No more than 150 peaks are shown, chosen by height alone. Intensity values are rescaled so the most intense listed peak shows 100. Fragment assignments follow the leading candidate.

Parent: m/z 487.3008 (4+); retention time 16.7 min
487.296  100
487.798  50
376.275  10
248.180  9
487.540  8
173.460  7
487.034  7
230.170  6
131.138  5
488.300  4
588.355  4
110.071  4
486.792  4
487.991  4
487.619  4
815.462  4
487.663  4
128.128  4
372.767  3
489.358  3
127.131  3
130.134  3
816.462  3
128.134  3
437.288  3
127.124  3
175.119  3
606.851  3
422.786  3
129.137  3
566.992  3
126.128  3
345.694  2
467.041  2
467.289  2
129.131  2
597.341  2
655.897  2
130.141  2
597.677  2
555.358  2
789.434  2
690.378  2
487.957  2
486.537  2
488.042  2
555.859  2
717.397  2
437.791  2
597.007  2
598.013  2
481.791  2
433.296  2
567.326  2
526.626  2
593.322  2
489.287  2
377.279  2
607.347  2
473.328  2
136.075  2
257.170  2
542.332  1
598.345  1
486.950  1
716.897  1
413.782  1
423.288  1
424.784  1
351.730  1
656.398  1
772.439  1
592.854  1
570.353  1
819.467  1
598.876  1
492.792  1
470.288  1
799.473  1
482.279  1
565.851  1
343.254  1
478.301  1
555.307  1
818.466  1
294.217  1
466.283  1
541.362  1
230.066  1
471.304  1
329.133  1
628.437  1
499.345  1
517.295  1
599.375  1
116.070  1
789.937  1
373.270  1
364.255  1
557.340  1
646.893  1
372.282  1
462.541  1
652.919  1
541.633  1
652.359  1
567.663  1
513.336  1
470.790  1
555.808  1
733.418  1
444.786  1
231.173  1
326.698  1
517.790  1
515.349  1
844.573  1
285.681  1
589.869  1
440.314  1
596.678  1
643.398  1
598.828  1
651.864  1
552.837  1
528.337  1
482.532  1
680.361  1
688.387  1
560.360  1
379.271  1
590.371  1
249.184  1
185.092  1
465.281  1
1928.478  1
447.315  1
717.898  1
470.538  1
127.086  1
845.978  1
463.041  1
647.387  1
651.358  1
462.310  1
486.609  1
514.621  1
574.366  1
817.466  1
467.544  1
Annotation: 376.28 y1 +K(+229.16); 489.36 y2 +L; 294.22 b1²⁺ +(+229.16)-K(+229.16); 379.27 b3²⁺ +AV; 844.57 b4 +S; 422.79 b4²⁺; 471.30 b5²⁺ +P; 555.36 b7²⁺ +PA; 598.88 b8²⁺ +S; 655.90 b9²⁺ +N; 733.42 y4-NH3; 819.47 y5-H2O; 413.78 b4-H2O²⁺; 462.31 b5-H2O²⁺; 589.87 b8-H2O²⁺; 646.89 b9-H2O²⁺; 487.30 precursor⁴⁺; 230.17 intact tag; 126.13 tag reporter; 127.12 tag reporter; 127.13 tag reporter; 128.13 tag reporter; 128.13 tag reporter; 129.13 tag reporter; 129.14 tag reporter; 130.13 tag reporter; 130.14 tag reporter; 131.14 tag reporter; 231.17 intact tag M+1; 377.28 y1 M+1; 423.29 b4²⁺ M+1; 555.86 b7²⁺ M+1; 590.37 b8-H2O²⁺ M+1; 599.38 b8²⁺ M+1; 656.40 b9²⁺ M+1
Likeliest peptide: (+229.16)-K(+229.16)AVSPPASNM(+15.99)LK(+229.16)
Confidence: high
Modifications: a TMT 6/10/11-plex tag on the N-terminus, a TMT 6/10/11-plex tag on K1, oxidation on M10 and a TMT 6/10/11-plex tag on K12; Precursor mass error: +5.2 ppm; Share of listed intensity explained: 43%; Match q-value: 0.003; Protein's organism: Homo sapiens
Probable second peptide in the scan: (+229.16)-TSAVPSPC(+57.02)GK(+229.16), charge 3, m/z 487.94; its peaks: 433.30 y2; 489.29 b3; 588.36 b4; 690.38 y4; 772.44 b6

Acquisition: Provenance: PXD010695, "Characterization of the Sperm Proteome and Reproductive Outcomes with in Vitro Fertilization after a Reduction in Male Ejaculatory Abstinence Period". Sample source (organism): Homo sapiens. Proteins were cut into peptides with trypsin. Precursors were fragmented using HCD; instrument: Orbitrap Fusion.